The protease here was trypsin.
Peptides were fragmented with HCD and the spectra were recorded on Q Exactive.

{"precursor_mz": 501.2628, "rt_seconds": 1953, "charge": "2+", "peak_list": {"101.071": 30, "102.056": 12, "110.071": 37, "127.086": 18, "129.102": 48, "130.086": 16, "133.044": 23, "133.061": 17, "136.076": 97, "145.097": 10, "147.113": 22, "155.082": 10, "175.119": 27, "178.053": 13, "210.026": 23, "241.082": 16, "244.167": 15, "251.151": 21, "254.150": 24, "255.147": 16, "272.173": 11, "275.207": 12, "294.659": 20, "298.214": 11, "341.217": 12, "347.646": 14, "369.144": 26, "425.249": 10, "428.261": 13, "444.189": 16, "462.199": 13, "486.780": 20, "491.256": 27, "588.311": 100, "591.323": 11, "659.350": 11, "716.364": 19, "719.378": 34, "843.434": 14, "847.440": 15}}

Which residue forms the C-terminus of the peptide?
Arginine (R)

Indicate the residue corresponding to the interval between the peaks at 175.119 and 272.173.
The gap is 97.054, which matches proline (P), residue mass 97.053.

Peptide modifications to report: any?
No reportable modification.

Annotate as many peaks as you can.
175.119: y1, 272.173: y2, 428.261: y4, 591.323: y5, 719.378: y7, 847.440: y8, 155.082: b2, 127.086: a2, 255.147: a3, 254.150: internal GVP, 101.071: imm. Q, 136.076: imm. Y

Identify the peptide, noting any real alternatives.
GPQGAYGVPR, firm, 99%

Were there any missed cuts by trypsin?
Zero.

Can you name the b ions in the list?
b2.

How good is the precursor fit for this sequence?
Theoretical m/z 501.2618; mass error +2.0 ppm.